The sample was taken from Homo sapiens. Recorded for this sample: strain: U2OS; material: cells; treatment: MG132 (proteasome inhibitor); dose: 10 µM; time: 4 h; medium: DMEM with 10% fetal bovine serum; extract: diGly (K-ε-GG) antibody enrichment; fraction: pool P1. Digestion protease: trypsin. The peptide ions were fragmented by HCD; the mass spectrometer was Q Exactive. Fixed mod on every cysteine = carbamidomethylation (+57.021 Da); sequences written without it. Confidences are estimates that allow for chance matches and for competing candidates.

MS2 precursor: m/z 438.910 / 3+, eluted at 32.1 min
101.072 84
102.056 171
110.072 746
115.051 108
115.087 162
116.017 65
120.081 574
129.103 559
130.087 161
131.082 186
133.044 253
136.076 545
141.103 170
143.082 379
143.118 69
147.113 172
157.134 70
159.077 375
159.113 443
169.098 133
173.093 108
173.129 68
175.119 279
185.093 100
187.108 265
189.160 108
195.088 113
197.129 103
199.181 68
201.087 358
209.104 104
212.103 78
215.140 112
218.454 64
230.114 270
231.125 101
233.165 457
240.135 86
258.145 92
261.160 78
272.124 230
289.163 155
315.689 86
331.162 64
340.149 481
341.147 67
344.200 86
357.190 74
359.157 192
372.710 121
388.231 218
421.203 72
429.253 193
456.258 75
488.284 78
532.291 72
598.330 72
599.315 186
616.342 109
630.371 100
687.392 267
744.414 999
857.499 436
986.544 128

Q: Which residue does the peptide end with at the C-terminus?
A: R (arginine).

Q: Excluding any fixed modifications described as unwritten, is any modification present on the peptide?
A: Yes, this peptide has a diglycine remnant of ubiquitin on K9.

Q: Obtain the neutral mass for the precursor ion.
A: Applying (m/z − 1.00728) × 3 yields 1313.708 Da.

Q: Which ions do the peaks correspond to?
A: 175.119 is y1 +R, 289.163 is y2 +N, 388.231 is y3 +V, 630.371 is y4 +K(+114.04), 315.689 is y4 2+, 687.392 is y5 +G, 344.200 is y5 2+, 744.414 is y6 +G, 372.710 is y6 2+, 857.499 is y7 +L, 429.253 is y7 2+, 986.544 is y8 +E, 187.108 is b2 +VS, 258.145 is b3 +A, 169.098 is b2-H2O, 240.135 is b3-H2O, 159.113 is a2, 212.103 is internal SAA-H2O, 230.114 is internal SAA, 272.124 is internal AAE, 357.190 is internal GGK(+114.04), 359.157 is internal SAAE, 456.258 is internal K(+114.04)VN, 102.056 is imm. E

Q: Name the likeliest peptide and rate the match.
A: VSAAELGGK(+114.04)VNR (99%)

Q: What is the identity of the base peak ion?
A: It is y6 at m/z 744.414: the last 6 residues (GGKVNR), charge 1+.

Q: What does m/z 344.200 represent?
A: m/z 344.200 is labelled y5 2+, which refers to the last 5 residues (GKVNR), charge 2+.

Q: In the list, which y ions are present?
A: y1, y2, y3, y4, y5, y6, y7 and y8.

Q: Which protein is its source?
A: Mitogen-activated protein kinase kinase kinase 14 (MAP3K14, Q99558), residues 642 to 653.